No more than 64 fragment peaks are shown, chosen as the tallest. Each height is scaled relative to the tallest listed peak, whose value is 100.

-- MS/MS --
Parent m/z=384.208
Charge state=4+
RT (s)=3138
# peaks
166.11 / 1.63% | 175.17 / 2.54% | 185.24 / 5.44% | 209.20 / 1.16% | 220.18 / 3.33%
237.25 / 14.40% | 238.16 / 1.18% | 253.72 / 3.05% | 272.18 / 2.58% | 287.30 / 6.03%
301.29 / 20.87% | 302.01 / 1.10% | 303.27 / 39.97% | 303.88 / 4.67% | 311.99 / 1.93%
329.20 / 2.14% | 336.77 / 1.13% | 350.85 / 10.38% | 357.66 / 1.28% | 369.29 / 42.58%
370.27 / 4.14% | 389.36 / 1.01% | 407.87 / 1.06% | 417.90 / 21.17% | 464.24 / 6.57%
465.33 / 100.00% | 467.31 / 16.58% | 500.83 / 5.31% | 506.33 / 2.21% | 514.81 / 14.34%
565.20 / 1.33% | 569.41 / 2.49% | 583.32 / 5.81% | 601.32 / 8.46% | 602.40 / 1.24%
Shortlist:
#1 (tmt)-SFHVGGDVHPPR [very high, 99%]
Calculated mass: 1532.8051 Da; Share of listed intensity explained: 84%; Cleavages seen: 8 of 11; Order taken from the database: S1-F2, G5-D7
Peaks accounted for: b7²⁺ 465.33, y3 369.29, y5²⁺ 303.27, y8²⁺ 417.90, b3²⁺ 301.29, y9²⁺ 467.31, b8²⁺ 514.81, b4²⁺ 350.85, b3 601.32, b2 464.24, y3²⁺ 185.24, y3 isotope 370.27, y4²⁺ 253.72, y2 272.18, y1 175.17, y4 506.33, b3 isotope 602.40

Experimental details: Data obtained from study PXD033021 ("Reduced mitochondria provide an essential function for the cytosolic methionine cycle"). Taxonomy: Paratrimastix pyriformis. The sample: material: cells; tmt channels: differential centrifugation subcellular fractions (LOPIT). Proteins were cut into peptides with trypsin. Precursors were fragmented using CID; instrument: Orbitrap Fusion. Fragment m/z values are accurate only to about 0.5.